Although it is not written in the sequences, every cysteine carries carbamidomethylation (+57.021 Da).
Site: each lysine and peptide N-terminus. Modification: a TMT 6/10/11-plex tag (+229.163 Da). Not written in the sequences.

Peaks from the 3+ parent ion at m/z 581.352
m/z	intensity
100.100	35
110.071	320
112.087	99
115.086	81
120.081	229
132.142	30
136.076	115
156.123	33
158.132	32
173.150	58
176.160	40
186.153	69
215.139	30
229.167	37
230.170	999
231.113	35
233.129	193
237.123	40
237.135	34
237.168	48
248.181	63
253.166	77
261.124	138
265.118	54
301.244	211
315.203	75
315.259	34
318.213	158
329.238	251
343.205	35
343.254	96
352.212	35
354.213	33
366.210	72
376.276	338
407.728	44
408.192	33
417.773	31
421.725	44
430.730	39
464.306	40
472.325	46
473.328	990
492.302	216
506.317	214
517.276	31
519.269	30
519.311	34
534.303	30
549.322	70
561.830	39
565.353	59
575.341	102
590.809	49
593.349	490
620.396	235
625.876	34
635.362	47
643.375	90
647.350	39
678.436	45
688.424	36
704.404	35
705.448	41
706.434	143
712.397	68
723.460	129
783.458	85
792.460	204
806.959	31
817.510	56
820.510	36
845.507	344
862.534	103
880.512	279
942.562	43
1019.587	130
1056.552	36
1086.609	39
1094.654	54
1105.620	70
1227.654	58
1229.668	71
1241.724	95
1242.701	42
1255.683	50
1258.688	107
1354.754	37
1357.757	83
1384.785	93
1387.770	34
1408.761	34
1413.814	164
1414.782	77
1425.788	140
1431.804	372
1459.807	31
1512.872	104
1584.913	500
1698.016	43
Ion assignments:
376.28,y1 +K
473.33,y2 +P
237.17,y2++
620.40,y3 +F
783.46,y4 +Y
880.51,y5 +P
625.88,y8++ +TIR
1413.81,y9 +Y
329.24,b1 +V
492.30,b2 +Y
593.35,b3 +T
706.43,b4 +I
862.53,b5 +R
561.83,b7++ +PY
635.36,b8++ +F
1019.59,y6-NH3
688.42,b4-H2O
845.51,b5-NH3
942.56,b6-NH3
1105.62,b7-NH3
301.24,a1
464.31,a2
565.35,a3
678.44,a4
215.14,internal TI
233.13,internal PY-CO
237.12,internal YT-CO
261.12,internal PY
265.12,internal YT
408.19,internal PYF
534.30,internal YTIR
112.09,imm. R-NH3
120.08,imm. F
136.08,imm. Y
230.17,intact tag
First choice: VYTIRPYFPK (99%)
PTMs: only the fixed ones
Calculated mass: 1741.0333 Da
Matched intensity: 56%
Bond coverage: 9 of 9
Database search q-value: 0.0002
From protein: Protein O-GlcNAcase (OGA, O60502)
Protein's organism: Homo sapiens
Order not fixed by the main ion series: none

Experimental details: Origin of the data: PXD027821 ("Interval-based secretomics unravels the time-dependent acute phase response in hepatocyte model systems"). This one is from Homo sapiens. Conditions of this sample: material: secretome (cell culture supernatant). Digestion: trypsin. Data acquired on Q Exactive.